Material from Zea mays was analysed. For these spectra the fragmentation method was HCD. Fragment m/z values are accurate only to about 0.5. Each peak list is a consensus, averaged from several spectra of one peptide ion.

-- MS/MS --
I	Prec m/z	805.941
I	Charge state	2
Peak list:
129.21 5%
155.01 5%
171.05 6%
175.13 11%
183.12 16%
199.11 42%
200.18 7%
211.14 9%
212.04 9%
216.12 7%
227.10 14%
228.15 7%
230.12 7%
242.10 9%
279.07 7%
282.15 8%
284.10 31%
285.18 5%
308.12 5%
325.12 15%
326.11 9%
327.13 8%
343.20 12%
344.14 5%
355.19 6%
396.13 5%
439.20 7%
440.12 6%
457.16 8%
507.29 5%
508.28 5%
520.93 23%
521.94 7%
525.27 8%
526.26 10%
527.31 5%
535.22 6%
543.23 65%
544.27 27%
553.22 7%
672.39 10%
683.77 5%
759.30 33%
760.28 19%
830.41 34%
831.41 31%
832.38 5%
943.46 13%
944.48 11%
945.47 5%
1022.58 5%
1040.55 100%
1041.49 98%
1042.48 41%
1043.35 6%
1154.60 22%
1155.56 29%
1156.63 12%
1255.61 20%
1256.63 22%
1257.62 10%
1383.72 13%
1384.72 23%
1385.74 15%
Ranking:
1) IIGATN(deam)PLASEPGTIR (almost certain, 99%)
Molecular formula: C70H119N19O24
Bond coverage: 11 of 15
Protein: Nucleoside diphosphate kinase 1 (ndpk1, B4FK49)
Residues: 87-102
Peak annotations: 175.13 is y1, 199.11 is a2, 227.10 is b2, 284.10 is b3, 355.19 is b4, 439.20 is b5-NH3, 520.93 is y10++, 525.27 is y5-H2O, 526.26 is y5-NH3, 543.23 is y5, 544.27 is y5 isotope, 553.22 is b6-H2O, 672.39 is y6, 683.77 is y14-H2O++, 759.30 is y7, 760.28 is y7 isotope, 830.41 is y8, 943.46 is y9, 1022.58 is y10-H2O, 1040.55 is y10, 1155.56 is y11, 1156.63 is y11 isotope, 1256.63 is y12, 1257.62 is y12 isotope, 1384.72 is y14, 1385.74 is y14 isotope